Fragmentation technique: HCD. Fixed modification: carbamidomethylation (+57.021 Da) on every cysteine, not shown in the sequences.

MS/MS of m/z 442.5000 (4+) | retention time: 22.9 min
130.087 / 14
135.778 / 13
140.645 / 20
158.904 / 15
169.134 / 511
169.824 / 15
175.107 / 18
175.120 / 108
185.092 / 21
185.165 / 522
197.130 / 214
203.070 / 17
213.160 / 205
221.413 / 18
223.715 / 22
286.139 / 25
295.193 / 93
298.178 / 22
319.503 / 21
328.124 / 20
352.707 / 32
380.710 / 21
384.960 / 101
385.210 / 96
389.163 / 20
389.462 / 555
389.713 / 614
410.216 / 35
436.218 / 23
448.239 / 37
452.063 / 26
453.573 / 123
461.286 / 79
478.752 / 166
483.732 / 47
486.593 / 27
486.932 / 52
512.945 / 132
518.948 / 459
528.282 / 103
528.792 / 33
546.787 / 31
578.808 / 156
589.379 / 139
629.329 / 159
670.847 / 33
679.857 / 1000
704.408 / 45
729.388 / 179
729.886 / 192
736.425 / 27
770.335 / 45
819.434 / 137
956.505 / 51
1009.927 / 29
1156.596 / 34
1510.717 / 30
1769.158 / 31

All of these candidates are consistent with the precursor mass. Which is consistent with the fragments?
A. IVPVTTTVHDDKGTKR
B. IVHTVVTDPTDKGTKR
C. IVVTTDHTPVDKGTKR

A, peptide IVPVTTTVHDDKGTKR.

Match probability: 0.99
Assignments: [(175.120, "y1+"), (185.165, "a2+"), (197.130, "y5+++"), (213.160, "b2+"), (295.193, "y5++"), (298.178, "int PVT"), (319.503, "y8+++"), (352.707, "y6++"), (389.462, "y14++++"), (389.713, "y14++++ isotope"), (410.216, "y7++"), (453.573, "y12+++"), (461.286, "y4+"), (478.752, "y8++"), (486.593, "y13+++"), (518.948, "y14+++"), (528.282, "y9++"), (578.808, "y10++"), (589.379, "y5+"), (629.329, "y11++"), (670.847, "y12-H2O++"), (679.857, "y12++"), (704.408, "y6+"), (729.388, "y13++"), (729.886, "y13++ isotope"), (819.434, "y7+"), (956.505, "y8+"), (1156.596, "y10+")]